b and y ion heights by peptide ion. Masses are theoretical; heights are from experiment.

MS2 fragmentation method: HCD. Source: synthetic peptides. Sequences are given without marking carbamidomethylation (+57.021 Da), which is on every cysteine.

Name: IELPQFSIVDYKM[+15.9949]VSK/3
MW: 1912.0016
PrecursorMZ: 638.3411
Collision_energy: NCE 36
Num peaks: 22
147.113 72 y1+
234.145 118 y2+
243.134 999 b2+
333.213 50 y3+
356.218 31 b3+
386.207 65 y6++
443.721 8 y7++
480.249 98 y4+
493.255 28 y8++
549.797 6 y9++
593.313 24 y10++
608.344 72 y5+
666.847 46 y11++
730.876 36 y12++
771.407 120 y6+
779.403 115 y13++
835.945 20 y14++
886.434 135 y7+
985.502 132 y8+
1098.586 46 y9+
1185.618 111 y10+
1332.687 106 y11+

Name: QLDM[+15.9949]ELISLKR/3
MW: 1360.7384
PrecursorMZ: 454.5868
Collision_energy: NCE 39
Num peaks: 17
175.119 405 y1+
208.653 19 y3++
242.150 18 b2+
252.169 107 y4++
303.214 184 y2+
308.711 55 y5++
357.177 21 b3+
365.253 28 y6++
416.298 172 y3+
429.774 12 y7++
503.330 999 y4+
504.212 20 b4+
560.805 10 y9++
616.414 533 y5+
633.255 29 b5+
729.498 165 y6+
858.541 122 y7+

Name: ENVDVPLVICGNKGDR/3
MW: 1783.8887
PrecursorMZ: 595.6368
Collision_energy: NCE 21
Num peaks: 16
175.119 4 y1+
244.093 56 b2+
343.161 20 b3+
403.682 7 y7++
458.188 9 b4+
460.224 18 y8++
509.759 16 y9++
557.257 14 b5+
566.301 16 y10++
614.827 999 y11++
664.361 119 y12++
721.875 415 y13++
771.409 164 y14++
806.357 9 y7+
828.430 14 y15++
919.441 8 y8+

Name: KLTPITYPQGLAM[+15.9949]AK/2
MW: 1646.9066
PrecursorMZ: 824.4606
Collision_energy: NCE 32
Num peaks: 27
147.113 131 y1+
218.150 174 y2+
242.186 278 b2+
343.234 581 b3+
365.185 156 y3+
416.223 53 y8++
436.222 178 y4+
549.307 43 y5+
550.311 114 b10++
553.371 96 b5+
606.328 122 y6+
606.853 23 b11++
653.347 158 y12++
654.419 57 b6+
703.871 178 y13++
751.408 40 b14++
817.482 161 b7+
831.439 999 y8+
994.503 255 y9+
1042.593 24 b9+
1095.550 389 y10+
1099.615 50 b10+
1208.634 86 y11+
1283.736 61 b12+
1305.687 622 y12+
1406.735 81 y13+
1519.819 46 y14+

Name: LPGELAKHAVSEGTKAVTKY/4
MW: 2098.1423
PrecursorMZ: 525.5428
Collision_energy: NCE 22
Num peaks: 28
182.081 190 y1+
211.144 85 b2+
291.168 15 y5++
355.216 15 y6++
397.208 37 b4+
411.224 9 y3+
423.745 44 b8++
434.250 61 y8++
459.264 37 b9++
464.249 235 y13+++
506.947 22 y14+++
508.798 23 b10++
510.292 24 y4+
530.626 33 y15+++
542.288 22 y10++
568.321 58 y16+++
591.822 60 y11++
597.332 37 b18+++
611.335 22 y17+++
616.835 34 b12++
627.340 92 y12++
630.342 608 y18+++
640.030 155 b19+++
662.693 999 y19+++
695.870 68 y13++
709.424 48 y6+
759.917 22 y14++
895.494 132 b18++

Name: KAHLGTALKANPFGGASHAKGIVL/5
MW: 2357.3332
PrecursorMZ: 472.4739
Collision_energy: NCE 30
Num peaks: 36
132.102 999 y1+
200.139 113 b2+
225.645 45 b4++
231.170 350 y2+
254.156 82 b5++
304.679 56 b6++
337.198 482 y11+++
337.198 482 b3+
340.198 119 b7++
369.237 50 y7++
396.740 113 b8++
401.572 166 b12+++
412.753 49 y8++
418.572 124 y13+++
450.282 66 b4+
460.787 59 b9++
476.782 81 y10++
496.306 285 b10++
505.293 283 y11++
507.304 70 b5+
529.371 49 y5+
553.327 491 b11++
578.827 127 y12++
584.337 178 y18+++
600.408 95 y6+
601.854 137 b12++
627.354 167 y13++
637.027 85 y20+++
653.362 78 b20+++
672.369 231 b21+++
675.388 58 b13++
679.389 105 b7+
767.928 135 b16++
792.473 178 b8+
811.444 65 b17++
1009.579 62 y11+